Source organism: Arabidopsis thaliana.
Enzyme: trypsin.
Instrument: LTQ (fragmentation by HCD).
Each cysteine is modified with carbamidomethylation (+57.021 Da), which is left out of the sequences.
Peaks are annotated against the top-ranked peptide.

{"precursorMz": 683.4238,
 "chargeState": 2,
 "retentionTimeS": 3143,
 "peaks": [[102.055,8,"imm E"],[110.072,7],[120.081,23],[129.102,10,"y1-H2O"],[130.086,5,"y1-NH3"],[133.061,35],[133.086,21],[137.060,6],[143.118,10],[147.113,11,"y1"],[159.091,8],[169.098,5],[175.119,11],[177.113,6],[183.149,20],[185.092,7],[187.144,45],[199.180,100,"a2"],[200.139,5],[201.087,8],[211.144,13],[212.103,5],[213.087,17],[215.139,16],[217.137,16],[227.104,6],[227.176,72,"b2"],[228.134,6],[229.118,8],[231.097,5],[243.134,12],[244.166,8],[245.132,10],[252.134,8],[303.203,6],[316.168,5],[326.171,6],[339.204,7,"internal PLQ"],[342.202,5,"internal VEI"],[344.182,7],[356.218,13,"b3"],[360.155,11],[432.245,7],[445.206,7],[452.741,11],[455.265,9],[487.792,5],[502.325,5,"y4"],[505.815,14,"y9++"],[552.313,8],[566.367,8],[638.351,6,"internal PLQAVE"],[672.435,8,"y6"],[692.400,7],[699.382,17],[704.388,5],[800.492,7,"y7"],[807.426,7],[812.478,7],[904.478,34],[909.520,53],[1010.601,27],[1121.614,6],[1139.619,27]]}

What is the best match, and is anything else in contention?
ILEPLQAVEILK - 99%

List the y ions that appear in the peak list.
y1, y4, y6, y7 and y9.

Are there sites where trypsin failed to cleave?
None were missed.

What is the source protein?
MAG2-interacting protein 2 (MIP2, Q9FIN7), residues 1725 to 1736; it is shared, with other genes numbering 4.